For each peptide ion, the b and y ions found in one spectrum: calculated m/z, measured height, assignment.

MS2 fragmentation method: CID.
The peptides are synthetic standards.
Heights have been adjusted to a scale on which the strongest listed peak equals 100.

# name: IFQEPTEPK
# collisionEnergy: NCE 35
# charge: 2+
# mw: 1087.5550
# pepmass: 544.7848
m/e	height	ion
244.166	16	y2
261.160	25	b2
286.158	5	y5^2
373.208	2	y3
389.218	15	b3
414.709	23	y7^2
474.256	2	y4
488.243	24	y8^2
518.261	15	b4
571.309	37	y5
700.351	45	y6
716.361	2	b6
828.410	100	y7
845.404	24	b7
942.457	2	b8
975.478	7	y8

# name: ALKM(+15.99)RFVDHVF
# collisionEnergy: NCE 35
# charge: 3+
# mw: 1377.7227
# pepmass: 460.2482
m/e	height	ion
157.115	2	b3^2
166.086	5	y1
265.155	4	y2
402.214	1	y3
489.266	3	b8^2
517.241	2	y4
533.761	2	y8^2
557.795	100	b9^2
597.808	8	y9^2
607.329	20	b10^2
616.360	6	b5

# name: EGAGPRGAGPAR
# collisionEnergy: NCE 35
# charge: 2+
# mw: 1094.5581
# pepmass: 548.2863
m/e	height	ion
175.119	30	y1
187.071	8	b2
258.108	20	b3
313.156	6	b7^2
315.130	4	b4
343.209	8	y3
348.675	3	b8^2
377.186	1	b9^2
391.225	7	y8^2
400.230	33	y4
412.183	3	b5
419.736	10	y9^2
425.712	6	b10^2
455.254	9	y10^2
461.230	2	b11^2
471.267	18	y5
483.765	14	y11^2
528.289	87	y6
568.284	22	b6
625.305	10	b7
696.342	27	b8
753.364	61	b9
850.417	2	b10
921.454	100	b11

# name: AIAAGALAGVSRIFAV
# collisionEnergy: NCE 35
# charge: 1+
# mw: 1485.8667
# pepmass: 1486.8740
m/e	height	ion
455.261	5	b6
568.345	10	b7
696.404	10	b9
795.472	15	b10
848.499	20	y8
919.536	20	y9
1032.620	15	y10
1038.605	100	b12
1103.657	20	y11
1151.690	20	b13
1160.679	15	y12
1231.716	20	y13
1298.758	25	b14
1302.753	20	y14
1369.795	100	b15

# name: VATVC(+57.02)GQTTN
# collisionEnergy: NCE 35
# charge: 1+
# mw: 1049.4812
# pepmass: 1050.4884
m/e	height	ion
335.156	3	y3
463.215	5	y4
520.236	20	y5
531.260	12	b5
588.281	3	b6
680.267	100	y6
716.340	52	b7
779.335	32	y7
817.387	45	b8
880.383	52	y8
918.435	50	b9
951.420	5	y9

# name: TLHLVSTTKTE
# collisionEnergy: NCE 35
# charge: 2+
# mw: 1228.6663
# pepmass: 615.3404
m/e	height	ion
249.108	14	y2
290.153	2	y5^2
352.198	22	b3
377.203	7	y3
427.243	3	b8^2
439.745	2	y8^2
465.282	20	b4
478.251	6	y4
491.290	12	b9^2
508.275	100	y9^2
541.814	50	b10^2
564.350	30	b5
579.298	16	y5
651.382	6	b6
666.330	33	y6
752.430	3	b7
765.399	36	y7
853.478	11	b8
878.483	25	y8
981.573	26	b9
1015.542	7	y9
1082.620	4	b10

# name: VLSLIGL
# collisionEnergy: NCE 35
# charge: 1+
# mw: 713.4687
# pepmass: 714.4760
m/e	height	ion
213.160	1	b2
300.192	3	b3
302.207	3	y3
413.276	40	b4
415.292	3	y4
502.324	8	y5
526.360	100	b5
583.381	32	b6